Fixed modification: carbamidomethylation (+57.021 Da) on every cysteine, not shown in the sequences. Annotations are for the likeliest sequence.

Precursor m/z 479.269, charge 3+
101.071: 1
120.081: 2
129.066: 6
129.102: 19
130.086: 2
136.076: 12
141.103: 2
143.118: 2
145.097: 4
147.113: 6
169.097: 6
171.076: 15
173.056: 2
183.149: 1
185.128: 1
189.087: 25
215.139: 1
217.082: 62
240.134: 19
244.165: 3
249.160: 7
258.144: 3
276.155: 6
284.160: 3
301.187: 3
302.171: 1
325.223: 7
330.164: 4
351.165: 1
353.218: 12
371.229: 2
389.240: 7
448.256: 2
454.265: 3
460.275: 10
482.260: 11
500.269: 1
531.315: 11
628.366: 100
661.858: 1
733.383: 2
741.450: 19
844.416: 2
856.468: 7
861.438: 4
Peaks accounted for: 147.113: y1 | 244.165: y2 | 301.187: y3 | 448.256: y4 | 733.383: y7 | 861.438: y8 | 661.858: y12(2+) | 129.102: y1-H2O | 130.086: y1-NH3 | 284.160: y3-NH3 | 844.416: y8-NH3 | 249.160: a2 | 101.071: imm Q | 120.081: imm F | 136.076: imm Y
Assignment: LYGLKQDGIFGPK, probability 0.90
Modifications: none
Monoisotopic mass: 1434.7871 Da
Intensity explained: 16%
Source protein: Peptidoglycan binding-like domain-containing protein (NVIE_023750, A0A060HT28)
Organism: Nitrososphaera viennensis
Residues whose order the peaks leave open: Y2-K5, D7-I9

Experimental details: The sample derives from Nitrososphaera viennensis EN76. The study examines how the soil ammonia-oxidizing archaeon Nitrososphaera viennensis responds to copper limitation induced by the chelator TETA. Transcriptomics compared copper-limited and copper-replete cultures. Proteomics covered only two copper-limited cultures harvested on day 13, with no control proteomes. The sample: strain: EN76; material: cells; treatment: copper limitation (TETA chelator); time: 13 days; extract: TRIzol protein extract. Proteolysis: trypsin. Instrument: Q Exactive Plus. Fragment m/z values are singly charged equivalents where a charge could be assigned, and as recorded otherwise.